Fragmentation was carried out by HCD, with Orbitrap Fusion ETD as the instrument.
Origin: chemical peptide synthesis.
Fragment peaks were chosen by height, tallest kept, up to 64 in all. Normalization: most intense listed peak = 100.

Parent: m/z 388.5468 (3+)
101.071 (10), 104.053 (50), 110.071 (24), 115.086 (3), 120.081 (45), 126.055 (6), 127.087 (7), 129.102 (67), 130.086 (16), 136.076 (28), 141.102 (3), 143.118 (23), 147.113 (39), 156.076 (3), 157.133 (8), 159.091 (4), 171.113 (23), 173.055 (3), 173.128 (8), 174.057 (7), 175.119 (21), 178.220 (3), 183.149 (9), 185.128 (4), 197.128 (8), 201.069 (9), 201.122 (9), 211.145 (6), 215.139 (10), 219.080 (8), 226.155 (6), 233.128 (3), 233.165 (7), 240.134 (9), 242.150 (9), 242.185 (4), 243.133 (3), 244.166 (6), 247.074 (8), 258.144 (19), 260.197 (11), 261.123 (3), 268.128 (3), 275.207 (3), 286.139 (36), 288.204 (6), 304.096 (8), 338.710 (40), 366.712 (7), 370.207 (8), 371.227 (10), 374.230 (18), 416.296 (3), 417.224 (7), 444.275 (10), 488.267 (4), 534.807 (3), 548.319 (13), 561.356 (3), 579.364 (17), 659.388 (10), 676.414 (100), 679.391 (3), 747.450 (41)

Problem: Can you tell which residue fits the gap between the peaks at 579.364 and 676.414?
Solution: The spacing comes out at 97.050. That corresponds to proline (P), residue mass 97.053.

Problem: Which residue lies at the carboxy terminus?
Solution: K, lysine.

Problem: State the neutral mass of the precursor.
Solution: Neutral mass = 3 × (m/z − 1.00728) = 1162.619 Da.

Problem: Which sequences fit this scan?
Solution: MDGLAPYRLK
Probability correct: 0.99
Competing matches: none found

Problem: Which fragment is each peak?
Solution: 104.053 = imm. M, 129.102 = y1-H2O, 130.086 = y1-NH3, 136.076 = imm. Y, 143.118 = int(GL-CO), 147.113 = y1, 157.133 = int(LA-CO), 171.113 = int(GL), 173.055 = int(DG), 185.128 = int(LA), 219.080 = a2, 233.128 = int(PY-CO), 242.150 = int(GLA), 242.185 = y2-H2O, 247.074 = b2, 260.197 = y2, 261.123 = int(PY), 286.139 = int(DGL), 304.096 = b3, 338.710 = y5++, 374.230 = y6++, 416.296 = y3, 417.224 = int(PYR), 488.267 = int(APYR), 561.356 = y4-H2O, 579.364 = y4, 659.388 = y5-NH3, 676.414 = y5, 747.450 = y6

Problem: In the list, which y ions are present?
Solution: y1, y2, y3, y4, y5 and y6.

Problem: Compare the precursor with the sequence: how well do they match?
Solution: Calc. m/z 388.5462, error +1.5 ppm.

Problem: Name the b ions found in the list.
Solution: b2 and b3.

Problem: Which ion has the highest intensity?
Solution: That's y5 at m/z 676.414, in other words the last 5 residues (PYRLK), charge 1+.